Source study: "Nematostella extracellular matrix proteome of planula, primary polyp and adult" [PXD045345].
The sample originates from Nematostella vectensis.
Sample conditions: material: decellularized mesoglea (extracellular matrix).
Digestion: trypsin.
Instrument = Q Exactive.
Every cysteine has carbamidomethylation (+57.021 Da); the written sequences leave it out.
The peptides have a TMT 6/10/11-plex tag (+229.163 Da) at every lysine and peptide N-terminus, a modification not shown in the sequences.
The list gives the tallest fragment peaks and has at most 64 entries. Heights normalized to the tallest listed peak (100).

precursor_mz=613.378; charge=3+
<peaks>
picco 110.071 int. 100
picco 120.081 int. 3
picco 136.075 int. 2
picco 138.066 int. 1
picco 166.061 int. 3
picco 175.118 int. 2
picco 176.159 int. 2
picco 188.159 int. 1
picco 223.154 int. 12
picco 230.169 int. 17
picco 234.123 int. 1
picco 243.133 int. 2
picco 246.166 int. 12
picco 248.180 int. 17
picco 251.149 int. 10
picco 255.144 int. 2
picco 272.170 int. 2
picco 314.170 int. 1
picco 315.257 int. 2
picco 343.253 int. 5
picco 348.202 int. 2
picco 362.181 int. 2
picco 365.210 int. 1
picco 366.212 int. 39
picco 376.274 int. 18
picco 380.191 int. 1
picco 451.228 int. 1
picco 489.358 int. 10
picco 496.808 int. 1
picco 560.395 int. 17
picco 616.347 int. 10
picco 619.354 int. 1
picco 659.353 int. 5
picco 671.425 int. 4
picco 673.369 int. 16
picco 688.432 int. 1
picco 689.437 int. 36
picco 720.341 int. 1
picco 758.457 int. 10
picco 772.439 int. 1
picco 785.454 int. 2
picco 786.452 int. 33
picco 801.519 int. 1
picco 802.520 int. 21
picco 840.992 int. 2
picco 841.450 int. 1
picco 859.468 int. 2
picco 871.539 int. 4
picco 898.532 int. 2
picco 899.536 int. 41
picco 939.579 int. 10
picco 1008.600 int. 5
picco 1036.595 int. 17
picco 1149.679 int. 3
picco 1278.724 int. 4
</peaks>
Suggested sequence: ITGDGLLHIEALK (prob. 99%)
Modifications: only the fixed ones
Bond coverage: 10 of 12
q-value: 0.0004
Peak annotations: {"110.071": "immonium H", "223.154": "LH-CO internal", "230.169": "intact tag", "243.133": "IE internal", "251.149": "LH internal", "314.170": "IEA internal", "315.257": "a1", "343.253": "b1", "362.181": "HIE-H2O internal", "376.274": "y1", "380.191": "HIE internal", "451.228": "HIEA internal", "489.358": "y2", "560.395": "y3", "616.347": "b4", "671.425": "y4-H2O", "673.369": "b5", "689.437": "y4", "758.457": "a6", "786.452": "b6", "802.520": "y5", "871.539": "a7", "899.536": "b7", "939.579": "y6", "1008.600": "a8", "1036.595": "b8", "1149.679": "b9", "1278.724": "b10"}